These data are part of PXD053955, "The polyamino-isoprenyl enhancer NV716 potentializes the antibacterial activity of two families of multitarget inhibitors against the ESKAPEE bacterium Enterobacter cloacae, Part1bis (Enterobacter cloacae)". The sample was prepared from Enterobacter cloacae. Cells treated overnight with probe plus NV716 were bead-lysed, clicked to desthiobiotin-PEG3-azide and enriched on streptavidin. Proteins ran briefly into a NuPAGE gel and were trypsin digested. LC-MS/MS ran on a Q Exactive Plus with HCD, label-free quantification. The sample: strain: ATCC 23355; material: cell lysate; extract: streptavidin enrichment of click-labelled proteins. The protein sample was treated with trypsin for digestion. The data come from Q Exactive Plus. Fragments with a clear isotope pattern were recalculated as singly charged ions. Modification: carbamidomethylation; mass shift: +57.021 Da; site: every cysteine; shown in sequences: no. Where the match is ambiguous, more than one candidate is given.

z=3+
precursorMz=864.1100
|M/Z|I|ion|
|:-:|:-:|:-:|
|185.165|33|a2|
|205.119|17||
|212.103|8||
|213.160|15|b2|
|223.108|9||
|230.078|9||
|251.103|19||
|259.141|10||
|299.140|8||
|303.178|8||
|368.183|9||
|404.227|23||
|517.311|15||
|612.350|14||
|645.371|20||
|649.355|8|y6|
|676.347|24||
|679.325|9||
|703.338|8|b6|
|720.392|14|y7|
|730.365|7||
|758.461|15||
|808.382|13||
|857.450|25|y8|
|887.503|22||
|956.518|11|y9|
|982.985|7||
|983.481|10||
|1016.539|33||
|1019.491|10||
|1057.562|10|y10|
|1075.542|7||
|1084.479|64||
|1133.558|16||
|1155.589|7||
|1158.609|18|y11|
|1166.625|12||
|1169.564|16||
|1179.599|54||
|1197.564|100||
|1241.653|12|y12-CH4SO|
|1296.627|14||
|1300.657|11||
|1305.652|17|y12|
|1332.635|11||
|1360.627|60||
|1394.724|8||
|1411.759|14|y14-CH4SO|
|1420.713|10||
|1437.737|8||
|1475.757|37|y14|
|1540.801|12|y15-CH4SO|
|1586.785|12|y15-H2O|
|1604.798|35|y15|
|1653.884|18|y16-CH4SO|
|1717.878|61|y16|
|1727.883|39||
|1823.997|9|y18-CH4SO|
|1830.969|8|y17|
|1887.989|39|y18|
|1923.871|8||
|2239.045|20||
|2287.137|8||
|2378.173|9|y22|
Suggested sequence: VINDNFGIIEGLM[+15.9949]TTVHATTATQK (confidence 0.99)
Monoisotopic mass: 2589.3109 Da; Mass error: -1.0 ppm; Backbone bonds with an ion: 13 of 23; Measured neutral mass: 2589.308 Da; Residues whose order the peaks leave open: V1-I2, N3-F6, G11-L12, T19-K24